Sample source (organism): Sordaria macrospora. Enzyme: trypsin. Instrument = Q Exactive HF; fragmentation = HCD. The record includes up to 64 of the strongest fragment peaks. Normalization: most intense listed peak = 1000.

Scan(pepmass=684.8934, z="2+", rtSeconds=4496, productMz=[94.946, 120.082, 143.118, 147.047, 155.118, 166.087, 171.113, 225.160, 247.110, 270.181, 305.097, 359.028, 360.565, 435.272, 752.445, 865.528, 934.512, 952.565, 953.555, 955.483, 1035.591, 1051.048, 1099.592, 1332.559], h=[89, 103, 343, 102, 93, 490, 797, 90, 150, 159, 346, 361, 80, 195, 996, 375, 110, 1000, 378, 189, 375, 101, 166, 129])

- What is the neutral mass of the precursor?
  The calculation (m/z − 1.00728) × 2 returns 1367.772 Da.

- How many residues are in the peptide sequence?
  Residue count: 12.

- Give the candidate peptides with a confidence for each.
  1. VAVM[Oxidation]SLGFILFR | secure, 99%

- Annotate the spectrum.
  y8 952.565
y6 752.445
b2 171.113
y7 865.528
a2 143.118
y3 435.272
y9 1099.592
b3 270.181
VM[Oxidation] internal 247.110
b9 934.512
imm(F) 120.082

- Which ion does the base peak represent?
  For m/z 952.565, the assignment is y8: the last 8 residues (SLGFILFR), charge 1+.

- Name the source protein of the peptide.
  26S proteasome regulatory subunit RPN2 (SMACR_08623, A0A8S8ZDR2), residues 695 to 706.

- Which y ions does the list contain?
  y3, y6, y7, y8 and y9.

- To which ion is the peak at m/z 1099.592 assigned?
  The ion y9 gives the peak at m/z 1099.592; it corresponds to the last 9 residues (MSLGFILFR), charge 1+.